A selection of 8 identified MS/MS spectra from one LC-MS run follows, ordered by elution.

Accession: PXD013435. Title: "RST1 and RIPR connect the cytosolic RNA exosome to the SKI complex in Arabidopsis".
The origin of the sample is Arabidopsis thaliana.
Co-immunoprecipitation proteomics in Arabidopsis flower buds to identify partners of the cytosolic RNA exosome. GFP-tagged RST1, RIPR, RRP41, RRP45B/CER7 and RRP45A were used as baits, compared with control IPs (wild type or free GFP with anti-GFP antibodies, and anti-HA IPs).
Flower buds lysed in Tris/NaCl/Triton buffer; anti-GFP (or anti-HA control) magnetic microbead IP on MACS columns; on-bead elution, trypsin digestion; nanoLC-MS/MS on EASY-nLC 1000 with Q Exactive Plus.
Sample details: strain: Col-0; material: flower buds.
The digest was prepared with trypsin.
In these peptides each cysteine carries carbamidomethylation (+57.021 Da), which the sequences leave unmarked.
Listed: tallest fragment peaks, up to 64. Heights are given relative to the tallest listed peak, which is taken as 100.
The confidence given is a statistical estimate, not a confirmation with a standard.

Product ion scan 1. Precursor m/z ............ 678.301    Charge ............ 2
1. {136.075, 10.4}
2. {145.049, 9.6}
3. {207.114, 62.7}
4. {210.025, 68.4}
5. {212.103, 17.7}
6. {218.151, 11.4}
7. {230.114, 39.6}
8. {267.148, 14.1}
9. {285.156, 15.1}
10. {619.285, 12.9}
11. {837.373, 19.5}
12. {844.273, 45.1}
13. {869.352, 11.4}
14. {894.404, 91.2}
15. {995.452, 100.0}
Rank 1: AGTMTGGTSGGMEAK [90%]
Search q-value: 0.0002
Ions assigned:
b3-H2O 212.103
y2 218.151
b3 230.114
y9 837.373
y10 894.404
y11 995.452

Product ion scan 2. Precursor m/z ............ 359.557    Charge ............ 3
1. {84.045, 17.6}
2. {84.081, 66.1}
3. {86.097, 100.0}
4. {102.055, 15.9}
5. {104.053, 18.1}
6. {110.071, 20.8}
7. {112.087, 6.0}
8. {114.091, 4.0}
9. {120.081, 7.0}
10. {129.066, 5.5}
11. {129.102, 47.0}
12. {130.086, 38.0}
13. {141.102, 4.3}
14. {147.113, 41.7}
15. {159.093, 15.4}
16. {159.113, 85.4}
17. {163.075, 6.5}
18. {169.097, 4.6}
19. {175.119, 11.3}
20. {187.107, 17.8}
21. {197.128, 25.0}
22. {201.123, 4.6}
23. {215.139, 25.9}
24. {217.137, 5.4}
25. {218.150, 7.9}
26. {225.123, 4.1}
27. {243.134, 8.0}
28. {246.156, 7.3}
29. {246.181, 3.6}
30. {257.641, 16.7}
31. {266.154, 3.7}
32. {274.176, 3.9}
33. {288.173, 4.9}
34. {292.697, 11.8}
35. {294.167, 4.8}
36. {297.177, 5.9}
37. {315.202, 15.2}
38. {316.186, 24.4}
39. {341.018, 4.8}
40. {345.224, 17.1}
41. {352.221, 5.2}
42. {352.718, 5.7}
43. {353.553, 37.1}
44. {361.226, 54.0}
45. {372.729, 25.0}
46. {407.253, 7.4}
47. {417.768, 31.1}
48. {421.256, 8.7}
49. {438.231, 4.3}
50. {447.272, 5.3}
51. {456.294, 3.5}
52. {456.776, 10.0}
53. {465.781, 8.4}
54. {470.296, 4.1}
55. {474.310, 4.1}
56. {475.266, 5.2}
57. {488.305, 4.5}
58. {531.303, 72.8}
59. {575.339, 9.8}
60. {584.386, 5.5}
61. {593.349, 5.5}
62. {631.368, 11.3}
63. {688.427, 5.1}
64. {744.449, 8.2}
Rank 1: ELLHRIPAK [99%]
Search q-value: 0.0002
Ions assigned:
Imm-E-H2O 84.045
Imm-K-NH3 84.081
Imm-L/I 86.097
a1 102.055
Imm-H 110.071
Imm-R-NH3 112.087
y1-H2O 129.102
y1-NH3 130.086
internal PA-CO 141.102
y1 147.113
internal PA 169.097
y2-NH3 201.123
a2 215.139
y2 218.150
b2-H2O 225.123
b2 243.134
y5^2 292.697
internal HR 294.167
y3 315.202
b5-H2O^2 316.186
precursor-H2O^3 353.553
y6^2 361.226
b6-H2O^2 372.729
internal LHR 407.253
y7^2 417.768
b7-H2O^2 421.256
b8-H2O^2 456.776
b8^2 465.781
y8^2 474.310
b4-H2O 475.266
y5 584.386
b5-H2O 631.368
b6-H2O 744.449

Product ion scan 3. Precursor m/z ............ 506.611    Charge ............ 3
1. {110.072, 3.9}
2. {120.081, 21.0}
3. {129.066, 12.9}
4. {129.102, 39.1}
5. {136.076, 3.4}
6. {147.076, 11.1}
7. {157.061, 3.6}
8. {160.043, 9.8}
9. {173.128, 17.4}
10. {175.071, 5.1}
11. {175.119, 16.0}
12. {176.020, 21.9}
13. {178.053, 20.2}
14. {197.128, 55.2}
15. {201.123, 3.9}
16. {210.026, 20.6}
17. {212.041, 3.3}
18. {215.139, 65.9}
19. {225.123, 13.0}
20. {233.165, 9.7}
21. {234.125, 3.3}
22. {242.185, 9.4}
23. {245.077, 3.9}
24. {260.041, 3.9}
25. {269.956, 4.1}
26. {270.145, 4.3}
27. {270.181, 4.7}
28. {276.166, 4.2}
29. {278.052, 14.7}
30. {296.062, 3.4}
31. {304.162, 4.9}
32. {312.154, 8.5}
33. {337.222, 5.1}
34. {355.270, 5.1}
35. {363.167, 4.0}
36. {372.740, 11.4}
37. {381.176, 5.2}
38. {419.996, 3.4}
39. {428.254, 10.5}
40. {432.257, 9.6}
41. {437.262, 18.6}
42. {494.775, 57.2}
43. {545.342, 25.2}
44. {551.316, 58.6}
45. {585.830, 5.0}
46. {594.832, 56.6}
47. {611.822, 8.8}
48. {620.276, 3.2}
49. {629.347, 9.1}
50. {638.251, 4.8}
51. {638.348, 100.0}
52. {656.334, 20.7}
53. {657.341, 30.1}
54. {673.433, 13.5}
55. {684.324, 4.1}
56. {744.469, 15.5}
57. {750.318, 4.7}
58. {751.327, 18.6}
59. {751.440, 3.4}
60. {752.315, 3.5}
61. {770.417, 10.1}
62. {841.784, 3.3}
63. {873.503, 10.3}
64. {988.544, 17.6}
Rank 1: ELSSLDEAKLKER [99%]
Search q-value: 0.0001
Ions assigned:
internal SS-CO 147.076
internal SS-H2O 157.061
internal LS-CO 173.128
internal SS 175.071
y1 175.119
internal LS 201.123
a2 215.139
b2-H2O 225.123
internal KL 242.185
internal DE 245.077
y2 304.162
b3-H2O 312.154
y5^2 337.222
y6^2 372.740
y7-H2O^2 428.254
y3 432.257
y7^2 437.262
y8^2 494.775
y4 545.342
y9^2 551.316
y10-H2O^2 585.830
y10^2 594.832
y11-H2O^2 629.347
y11^2 638.348
y5 673.433
y6 744.469
y8 988.544

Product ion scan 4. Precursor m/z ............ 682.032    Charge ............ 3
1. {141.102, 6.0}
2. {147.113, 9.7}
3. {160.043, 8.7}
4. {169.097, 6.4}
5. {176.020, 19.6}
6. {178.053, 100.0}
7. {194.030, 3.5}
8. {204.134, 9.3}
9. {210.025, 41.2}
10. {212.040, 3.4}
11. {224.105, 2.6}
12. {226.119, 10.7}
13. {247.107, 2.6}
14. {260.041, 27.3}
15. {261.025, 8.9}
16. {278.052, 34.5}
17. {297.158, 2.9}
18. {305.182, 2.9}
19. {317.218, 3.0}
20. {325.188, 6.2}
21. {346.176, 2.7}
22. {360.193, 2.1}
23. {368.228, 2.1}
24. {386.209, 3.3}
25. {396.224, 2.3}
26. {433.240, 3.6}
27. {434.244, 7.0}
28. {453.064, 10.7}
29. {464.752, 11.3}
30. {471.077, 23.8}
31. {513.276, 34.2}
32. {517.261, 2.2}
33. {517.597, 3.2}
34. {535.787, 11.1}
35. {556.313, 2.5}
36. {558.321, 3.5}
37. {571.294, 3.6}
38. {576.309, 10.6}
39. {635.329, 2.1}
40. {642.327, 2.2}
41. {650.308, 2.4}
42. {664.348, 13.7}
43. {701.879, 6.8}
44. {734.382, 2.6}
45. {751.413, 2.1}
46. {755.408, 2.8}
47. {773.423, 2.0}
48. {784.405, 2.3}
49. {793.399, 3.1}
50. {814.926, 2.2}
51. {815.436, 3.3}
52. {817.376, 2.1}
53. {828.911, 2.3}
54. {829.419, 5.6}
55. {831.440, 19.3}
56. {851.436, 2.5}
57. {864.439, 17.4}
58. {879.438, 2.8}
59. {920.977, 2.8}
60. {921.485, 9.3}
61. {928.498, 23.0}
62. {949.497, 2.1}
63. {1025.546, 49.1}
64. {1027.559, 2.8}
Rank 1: IRERTDALDAAGNTTAAIGK [90%]
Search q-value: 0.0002
Ions assigned:
y1 147.113
y2 204.134
y3 317.218
b6^2 386.209
b9^2 535.787
b12^2 635.329
b15^2 793.399
b16^2 828.911
b17^2 864.439
y18-NH3^2 879.438
b18^2 920.977
b19^2 949.497

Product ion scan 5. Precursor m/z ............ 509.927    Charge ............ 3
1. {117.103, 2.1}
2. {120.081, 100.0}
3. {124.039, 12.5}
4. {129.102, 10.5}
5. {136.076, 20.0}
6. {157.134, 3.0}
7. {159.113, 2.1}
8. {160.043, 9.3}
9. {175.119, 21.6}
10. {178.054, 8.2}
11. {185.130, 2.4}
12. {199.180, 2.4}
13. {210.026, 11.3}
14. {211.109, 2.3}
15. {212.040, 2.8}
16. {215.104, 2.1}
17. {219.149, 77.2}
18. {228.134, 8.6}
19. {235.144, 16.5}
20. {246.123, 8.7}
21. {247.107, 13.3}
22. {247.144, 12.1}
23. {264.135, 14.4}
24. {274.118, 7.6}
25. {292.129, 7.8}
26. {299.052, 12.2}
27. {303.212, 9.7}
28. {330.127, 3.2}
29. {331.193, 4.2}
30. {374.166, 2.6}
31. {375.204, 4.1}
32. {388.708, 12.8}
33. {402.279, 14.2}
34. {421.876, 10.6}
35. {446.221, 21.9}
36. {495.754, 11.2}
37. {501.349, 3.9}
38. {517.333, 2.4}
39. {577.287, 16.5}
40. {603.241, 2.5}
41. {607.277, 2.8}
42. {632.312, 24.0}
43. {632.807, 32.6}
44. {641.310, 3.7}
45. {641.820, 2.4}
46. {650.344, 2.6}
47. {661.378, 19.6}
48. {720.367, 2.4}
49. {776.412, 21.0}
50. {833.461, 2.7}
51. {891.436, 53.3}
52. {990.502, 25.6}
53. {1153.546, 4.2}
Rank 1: FVQYVDDCVVKR [99%]
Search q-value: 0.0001
Ions assigned:
Imm-F 120.081
Imm-Y 136.076
y1 175.119
internal VD 215.104
a2 219.149
internal VQ 228.134
b2 247.144
internal QY-CO 264.135
internal QY 292.129
y2 303.212
internal VDD 330.127
y5^2 331.193
b3 375.204
y6^2 388.708
y3 402.279
y7^2 446.221
y8^2 495.754
y4 501.349
y9^2 577.287
y10-H2O^2 632.312
y10-NH3^2 632.807
y10^2 641.310
y5 661.378
y6 776.412
y7 891.436
y8 990.502

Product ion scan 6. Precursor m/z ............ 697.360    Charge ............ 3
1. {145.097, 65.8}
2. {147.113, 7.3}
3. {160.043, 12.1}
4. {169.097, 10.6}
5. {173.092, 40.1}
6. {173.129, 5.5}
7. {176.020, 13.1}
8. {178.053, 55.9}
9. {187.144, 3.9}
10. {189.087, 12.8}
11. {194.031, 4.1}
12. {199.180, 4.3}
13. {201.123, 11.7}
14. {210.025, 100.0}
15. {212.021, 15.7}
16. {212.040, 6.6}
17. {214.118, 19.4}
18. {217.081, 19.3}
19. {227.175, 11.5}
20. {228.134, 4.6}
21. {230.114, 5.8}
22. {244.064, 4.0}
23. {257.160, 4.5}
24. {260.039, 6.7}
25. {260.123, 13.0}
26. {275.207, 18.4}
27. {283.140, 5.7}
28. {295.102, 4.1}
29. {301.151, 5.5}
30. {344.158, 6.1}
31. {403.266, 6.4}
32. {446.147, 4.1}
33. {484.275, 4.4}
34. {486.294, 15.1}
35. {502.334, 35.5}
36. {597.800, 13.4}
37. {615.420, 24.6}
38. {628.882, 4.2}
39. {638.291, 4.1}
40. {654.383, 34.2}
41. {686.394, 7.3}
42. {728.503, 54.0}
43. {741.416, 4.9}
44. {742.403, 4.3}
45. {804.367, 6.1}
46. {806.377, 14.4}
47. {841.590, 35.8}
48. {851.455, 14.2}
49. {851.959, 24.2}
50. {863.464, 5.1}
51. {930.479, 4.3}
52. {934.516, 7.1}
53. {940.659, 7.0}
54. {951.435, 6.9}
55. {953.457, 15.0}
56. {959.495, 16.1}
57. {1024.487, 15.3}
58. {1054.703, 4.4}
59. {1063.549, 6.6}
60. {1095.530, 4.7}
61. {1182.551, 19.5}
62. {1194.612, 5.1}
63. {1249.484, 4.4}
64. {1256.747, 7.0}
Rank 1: TASESDQDSDNVILIVQKK [99%]
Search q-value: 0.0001
Taxon: Arabidopsis thaliana
Ions assigned:
a2 145.097
y1 147.113
b2 173.092
b3 260.123
y2 275.207
y3 403.266
y4 502.334
y5 615.420
y11^2 628.882
y12^2 686.394
y6 728.503
y13-H2O^2 741.416
y7 841.590
y15^2 851.455
y15^2+i 851.959
y8 940.659
y17^2 959.495
y9 1054.703
b12 1249.484
y11 1256.747

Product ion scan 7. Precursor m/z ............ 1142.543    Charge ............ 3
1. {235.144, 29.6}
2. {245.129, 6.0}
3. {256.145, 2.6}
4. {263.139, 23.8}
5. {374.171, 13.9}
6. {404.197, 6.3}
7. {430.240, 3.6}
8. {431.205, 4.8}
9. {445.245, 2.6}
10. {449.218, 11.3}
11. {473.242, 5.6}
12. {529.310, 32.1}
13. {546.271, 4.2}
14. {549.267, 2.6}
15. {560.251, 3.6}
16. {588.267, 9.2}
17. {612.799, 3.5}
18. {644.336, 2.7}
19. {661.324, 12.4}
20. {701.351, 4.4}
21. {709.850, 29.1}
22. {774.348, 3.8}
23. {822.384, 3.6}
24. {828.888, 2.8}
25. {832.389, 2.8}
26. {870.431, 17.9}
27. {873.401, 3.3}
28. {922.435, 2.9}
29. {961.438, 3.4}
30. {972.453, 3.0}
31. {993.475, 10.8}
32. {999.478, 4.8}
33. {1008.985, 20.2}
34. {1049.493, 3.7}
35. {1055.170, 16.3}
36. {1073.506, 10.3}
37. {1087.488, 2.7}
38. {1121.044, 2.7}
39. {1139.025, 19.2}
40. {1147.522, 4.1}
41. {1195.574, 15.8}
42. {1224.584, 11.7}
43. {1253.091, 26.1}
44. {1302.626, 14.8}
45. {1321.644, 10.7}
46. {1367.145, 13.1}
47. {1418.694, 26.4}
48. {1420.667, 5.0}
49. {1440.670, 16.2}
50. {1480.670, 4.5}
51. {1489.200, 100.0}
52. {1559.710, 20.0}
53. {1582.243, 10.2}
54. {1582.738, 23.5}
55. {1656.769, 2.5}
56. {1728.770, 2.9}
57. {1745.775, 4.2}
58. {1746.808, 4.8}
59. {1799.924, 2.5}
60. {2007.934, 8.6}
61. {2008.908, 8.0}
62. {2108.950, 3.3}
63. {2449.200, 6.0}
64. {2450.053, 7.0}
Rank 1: YVWPFEVDIMEPSREEPPPQEPEDVGPTR [99%]
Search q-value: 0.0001
Ions assigned:
a2 235.144
b2-H2O 245.129
b2 263.139
internal PFE 374.171
y4 430.240
b3-H2O 431.205
b3 449.218
internal PFEV 473.242
y5 529.310
b4 546.271
internal PPPQE 549.267
internal WPFE 560.251
internal PFEVD 588.267
y11^2 612.799
y6 644.336
y12^2 661.324
internal PFEVDI 701.351
y13^2 709.850
b6 822.384
y8 870.431
y9 999.478
y18^2 1008.985
y19^2 1073.506
y20^2 1139.025
y21^2 1195.574
y11 1224.584
y22^2 1253.091
y23^2 1302.626
y12 1321.644
y24^2 1367.145
y13 1418.694
y25^2 1440.670
y26-NH3^2 1480.670
y26^2 1489.200
y27^2 1582.243
y27^2+i 1582.738
b16 2007.934

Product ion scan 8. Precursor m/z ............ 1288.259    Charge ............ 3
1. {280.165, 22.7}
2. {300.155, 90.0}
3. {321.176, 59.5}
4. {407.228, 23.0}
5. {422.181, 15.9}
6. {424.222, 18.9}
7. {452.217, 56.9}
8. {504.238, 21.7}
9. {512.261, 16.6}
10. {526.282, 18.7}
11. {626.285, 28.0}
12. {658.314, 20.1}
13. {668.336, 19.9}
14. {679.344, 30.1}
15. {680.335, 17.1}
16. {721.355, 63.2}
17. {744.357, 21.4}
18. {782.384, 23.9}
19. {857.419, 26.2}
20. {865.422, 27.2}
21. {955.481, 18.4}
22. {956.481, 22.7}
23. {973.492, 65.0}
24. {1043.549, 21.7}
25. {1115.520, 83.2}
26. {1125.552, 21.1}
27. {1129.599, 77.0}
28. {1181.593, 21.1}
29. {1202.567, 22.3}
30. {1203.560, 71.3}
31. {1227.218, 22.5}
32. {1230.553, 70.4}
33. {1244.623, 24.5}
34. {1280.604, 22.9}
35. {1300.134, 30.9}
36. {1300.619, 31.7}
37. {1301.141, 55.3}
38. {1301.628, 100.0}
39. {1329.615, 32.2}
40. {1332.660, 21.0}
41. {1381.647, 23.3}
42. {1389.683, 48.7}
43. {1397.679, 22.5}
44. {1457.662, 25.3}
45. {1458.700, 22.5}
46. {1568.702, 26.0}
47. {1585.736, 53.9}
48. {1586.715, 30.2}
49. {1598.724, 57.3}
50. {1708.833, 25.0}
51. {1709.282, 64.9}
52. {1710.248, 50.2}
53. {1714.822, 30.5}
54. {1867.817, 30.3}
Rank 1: LADFGYSTDMFEKDTELWKQQVDSYWNLMSSK [90%]
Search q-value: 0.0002
Taxon: Arabidopsis thaliana
Ions assigned:
b3 300.155
y3 321.176
y4 452.217
b5 504.238
y6 679.344
y14^2 857.419
y7 865.422
y9 1115.520
b20^2 1203.560
y10 1230.553
y11 1329.615
y22^2 1381.647
y12 1457.662
y13-NH3 1568.702
y13 1585.736
y26^2 1598.724